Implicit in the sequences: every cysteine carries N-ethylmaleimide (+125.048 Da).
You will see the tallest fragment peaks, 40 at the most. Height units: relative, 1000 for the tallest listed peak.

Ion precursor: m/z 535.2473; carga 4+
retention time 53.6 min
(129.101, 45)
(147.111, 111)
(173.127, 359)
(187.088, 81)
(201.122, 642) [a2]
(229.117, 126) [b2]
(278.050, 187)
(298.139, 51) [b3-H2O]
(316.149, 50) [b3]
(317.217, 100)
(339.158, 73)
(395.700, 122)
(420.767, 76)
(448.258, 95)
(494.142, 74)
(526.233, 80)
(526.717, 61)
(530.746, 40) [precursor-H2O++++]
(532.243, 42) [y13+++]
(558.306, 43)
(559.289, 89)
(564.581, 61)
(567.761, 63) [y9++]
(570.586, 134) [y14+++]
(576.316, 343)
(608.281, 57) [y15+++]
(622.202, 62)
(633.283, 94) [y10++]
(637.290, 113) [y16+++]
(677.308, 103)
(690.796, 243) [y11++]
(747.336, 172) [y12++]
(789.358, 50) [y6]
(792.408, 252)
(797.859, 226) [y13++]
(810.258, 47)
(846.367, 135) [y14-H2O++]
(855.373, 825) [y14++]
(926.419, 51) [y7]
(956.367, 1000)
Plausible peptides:
1. DLSIDTLDMHAHQDSFHR, probability 0.99
Modifications: none
Chemical formula: C90H136N28O31S
Calculated mass: 2136.9647 Da
Observed mass: 2136.960 Da
Specificity: one end was not made by the enzyme
Order not fixed by the main ion series: D1-L2, H10-A11, Q13-R18

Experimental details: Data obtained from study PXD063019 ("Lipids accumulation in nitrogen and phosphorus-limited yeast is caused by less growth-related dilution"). Species in the dataset: Yarrowia lipolytica and Rhodotorula toruloides. Conditions of this sample: strain: IFO0880; material: cells; method: label-free data-dependent acquisition, Orbitrap Fusion Lumos. Proteins were proteolysed with trypsin. Fragmentation used: HCD.